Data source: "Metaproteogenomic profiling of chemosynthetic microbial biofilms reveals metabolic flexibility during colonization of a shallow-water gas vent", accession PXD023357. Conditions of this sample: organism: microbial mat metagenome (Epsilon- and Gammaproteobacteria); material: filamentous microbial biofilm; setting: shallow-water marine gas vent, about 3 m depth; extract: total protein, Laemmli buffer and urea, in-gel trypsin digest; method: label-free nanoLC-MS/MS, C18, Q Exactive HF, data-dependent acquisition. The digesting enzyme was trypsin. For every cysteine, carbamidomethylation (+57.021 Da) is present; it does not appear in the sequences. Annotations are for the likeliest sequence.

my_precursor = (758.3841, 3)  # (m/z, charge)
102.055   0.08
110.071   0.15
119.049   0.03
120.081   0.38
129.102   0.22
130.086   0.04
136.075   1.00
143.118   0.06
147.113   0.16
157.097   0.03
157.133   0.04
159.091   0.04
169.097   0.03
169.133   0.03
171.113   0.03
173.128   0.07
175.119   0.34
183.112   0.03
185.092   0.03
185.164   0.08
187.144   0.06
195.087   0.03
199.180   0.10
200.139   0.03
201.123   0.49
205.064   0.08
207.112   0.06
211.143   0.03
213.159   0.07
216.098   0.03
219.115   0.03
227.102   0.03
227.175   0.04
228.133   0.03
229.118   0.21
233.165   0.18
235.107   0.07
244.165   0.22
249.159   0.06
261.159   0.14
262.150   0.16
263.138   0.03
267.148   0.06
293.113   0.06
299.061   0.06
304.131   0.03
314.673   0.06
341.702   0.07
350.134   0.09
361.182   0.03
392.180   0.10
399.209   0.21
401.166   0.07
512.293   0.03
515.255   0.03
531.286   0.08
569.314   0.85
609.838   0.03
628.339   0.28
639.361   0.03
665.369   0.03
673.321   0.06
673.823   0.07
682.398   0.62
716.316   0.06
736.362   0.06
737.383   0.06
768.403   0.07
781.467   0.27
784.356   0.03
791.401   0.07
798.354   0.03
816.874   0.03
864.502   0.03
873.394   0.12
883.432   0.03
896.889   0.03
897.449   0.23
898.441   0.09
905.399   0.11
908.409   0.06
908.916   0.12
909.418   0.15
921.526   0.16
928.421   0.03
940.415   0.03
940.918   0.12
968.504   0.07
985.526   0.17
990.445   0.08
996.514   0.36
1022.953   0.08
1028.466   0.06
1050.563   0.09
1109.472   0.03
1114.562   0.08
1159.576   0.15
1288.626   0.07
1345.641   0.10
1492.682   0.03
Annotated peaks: imm. Y = 136.075, y5 = 569.314, internal EV-CO = 201.123, imm. F = 120.081, b9 = 996.514, y1 = 175.119, y7 = 781.467, b8 = 897.449, internal VG-CO = 129.102, y3 = 399.209, internal EV = 229.118, a2 = 233.165, y9 = 985.526, y9-CH4SO = 921.526, y2 = 262.150, b10 = 1159.576, imm. H = 110.071, b2 = 261.159, b12 = 1345.641, internal EVY = 392.180, y10-CH4SO = 1050.563, internal YEG = 350.134, y10 = 1114.562, imm. E = 102.055, internal GM[Oxidation] = 205.064, internal LV-CO = 185.164, b12++ isotope = 673.823, b11 = 1288.626, internal LV = 213.159, y9-NH3 = 968.504, b7 = 768.403, internal YE = 293.113, b12++ = 673.321, internal LG-CO = 143.118, y8-CH4SO = 864.502, internal GH = 195.087, b6 = 639.361, b13 = 1492.682, internal LG = 171.113, internal VY = 263.138, internal VG = 157.097, y4 = 512.293
Candidate: LFLGHAEEVYEGM[Oxidation]LVGIHSR [0.60]; or LFLGHAEEVYEGM[Oxidation]VLGIHSR [0.40]
The order of two neighbouring residues is in doubt.
Observed mass: 2272.130 Da